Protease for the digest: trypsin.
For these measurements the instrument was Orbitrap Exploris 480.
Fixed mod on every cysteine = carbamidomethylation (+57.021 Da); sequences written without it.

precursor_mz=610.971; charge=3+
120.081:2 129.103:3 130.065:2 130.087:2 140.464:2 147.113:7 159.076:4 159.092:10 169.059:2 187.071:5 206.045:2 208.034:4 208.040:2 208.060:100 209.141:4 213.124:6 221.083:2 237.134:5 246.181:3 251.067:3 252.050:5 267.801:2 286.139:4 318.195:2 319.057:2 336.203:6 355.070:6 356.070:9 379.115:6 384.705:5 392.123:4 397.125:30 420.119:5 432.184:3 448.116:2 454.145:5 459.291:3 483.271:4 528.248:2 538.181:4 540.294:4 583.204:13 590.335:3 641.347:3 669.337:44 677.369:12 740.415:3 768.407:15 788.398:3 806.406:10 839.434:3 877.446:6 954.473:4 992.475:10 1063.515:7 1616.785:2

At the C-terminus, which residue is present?
It is lysine (K).

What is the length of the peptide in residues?
It has 17 residues.

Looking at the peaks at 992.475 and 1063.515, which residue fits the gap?
Observed 71.040, residue mass 71.037, matched to alanine (A).

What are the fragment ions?
147.11: y1
246.18: y2
459.29: y4
590.34: y5
677.37: y6
806.41: y7
877.45: y8
992.48: y9
1063.52: y10
237.13: b2
336.20: b3
483.27: b4
540.29: b5
669.34: b6
768.41: b7
384.71: b7^2+
839.43: b8
954.47: b9
129.10: y1-H2O
130.09: y1-NH3
788.40: y7-H2O
318.20: b3-H2O
209.14: a2
740.42: a7
286.14: GEV internal
120.08: imm. F

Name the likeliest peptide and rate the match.
HVVFGEVADAESMNVVK
Reliability: 0.99

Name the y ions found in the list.
y1, y2, y4, y5, y6, y7, y8, y9 and y10.

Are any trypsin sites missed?
No missed cleavages.